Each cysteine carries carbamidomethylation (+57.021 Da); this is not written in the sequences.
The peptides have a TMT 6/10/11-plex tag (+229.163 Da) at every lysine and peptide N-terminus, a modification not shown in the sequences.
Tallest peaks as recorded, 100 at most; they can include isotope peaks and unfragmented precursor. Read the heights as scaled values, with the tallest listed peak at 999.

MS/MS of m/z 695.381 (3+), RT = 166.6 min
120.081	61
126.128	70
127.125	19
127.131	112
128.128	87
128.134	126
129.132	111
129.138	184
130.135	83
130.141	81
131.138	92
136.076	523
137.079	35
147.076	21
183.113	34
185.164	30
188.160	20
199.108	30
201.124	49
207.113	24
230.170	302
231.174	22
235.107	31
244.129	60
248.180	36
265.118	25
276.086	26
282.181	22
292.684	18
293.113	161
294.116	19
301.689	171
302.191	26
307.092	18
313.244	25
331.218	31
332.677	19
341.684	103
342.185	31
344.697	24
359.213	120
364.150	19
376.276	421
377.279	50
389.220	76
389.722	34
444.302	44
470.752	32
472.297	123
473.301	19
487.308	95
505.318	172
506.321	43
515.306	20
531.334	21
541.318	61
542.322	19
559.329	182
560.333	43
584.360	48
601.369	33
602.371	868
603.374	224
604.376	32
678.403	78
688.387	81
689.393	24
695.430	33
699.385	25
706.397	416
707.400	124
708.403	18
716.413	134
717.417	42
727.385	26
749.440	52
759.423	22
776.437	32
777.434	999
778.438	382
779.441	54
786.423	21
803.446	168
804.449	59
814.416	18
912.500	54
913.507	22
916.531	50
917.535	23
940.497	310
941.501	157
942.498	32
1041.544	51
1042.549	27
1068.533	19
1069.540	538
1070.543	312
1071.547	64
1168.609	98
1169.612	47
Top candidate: EISFAYEVLSNPEK
Reliability: near certain
Molecular formula: C90[13C]8H152N18[15N]2O29; Bond coverage: 13 of 13; Source protein: DnaJ homolog subfamily A member 2 (DNAJA2, O60884); Position in protein: 49-62; Species: Homo sapiens; Stretches of unproven order: none
Identified fragments: 120.081 imm F; 126.128 tag reporter; 127.125 tag reporter; 127.131 tag reporter; 128.128 tag reporter; 128.134 tag reporter; 129.132 tag reporter; 129.138 tag reporter; 130.135 tag reporter; 130.141 tag reporter; 131.138 tag reporter; 136.076 imm Y; 137.079 imm Y isotope; 183.113 int(IS-H2O); 201.124 int(IS); 207.113 int(SF-CO); 230.170 whole tag; 231.174 whole tag isotope; 235.107 int(SF); 265.118 int(YE-CO); 292.684 y3-H2O++; 293.113 int(YE); 294.116 int(YE) isotope; 301.689 y3++; 302.191 y3++ isotope; 331.218 a1; 359.213 b1; 364.150 int(AYE); 376.276 y1; 377.279 y1 isotope; 444.302 a2; 472.297 b2; 473.301 b2 isotope; 487.308 y2-H2O; 505.318 y2; 506.321 y2 isotope; 531.334 a3; 541.318 b3-H2O; 542.322 b3-H2O isotope; 559.329 b3; 560.333 b3 isotope; 584.360 y3-H2O; 602.371 y3; 603.374 y3 isotope; 604.376 y3 2nd isotope; 678.403 a4; 688.387 b4-H2O; 689.393 b4-H2O isotope; 699.385 y4-NH3; 706.397 b4; 707.400 b4 isotope; 708.403 b4 2nd isotope; 716.413 y4; 717.417 y4 isotope; 749.440 a5; 759.423 b5-H2O; 777.434 b5; 778.438 b5 isotope; 779.441 b5 2nd isotope; 786.423 y5-NH3; 803.446 y5; 804.449 y5 isotope; 912.500 a6; 913.507 a6 isotope; 916.531 y6; 917.535 y6 isotope; 940.497 b6; 941.501 b6 isotope; 942.498 b6 2nd isotope; 1041.544 a7; 1042.549 a7 isotope; 1069.540 b7; 1070.543 b7 isotope; 1071.547 b7 2nd isotope; 1168.609 b8; 1169.612 b8 isotope

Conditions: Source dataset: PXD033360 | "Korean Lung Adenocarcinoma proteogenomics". The sample material stems from Homo sapiens. Recorded for this sample: material: lung tissue; clinical group: never-smoker lung adenocarcinoma without EGFR or ALK alteration; extract: tryptic peptides, high-pH reversed-phase fraction, global proteome; fraction: 19. For digestion, trypsin was used. Acquisition: HCD on Q Exactive.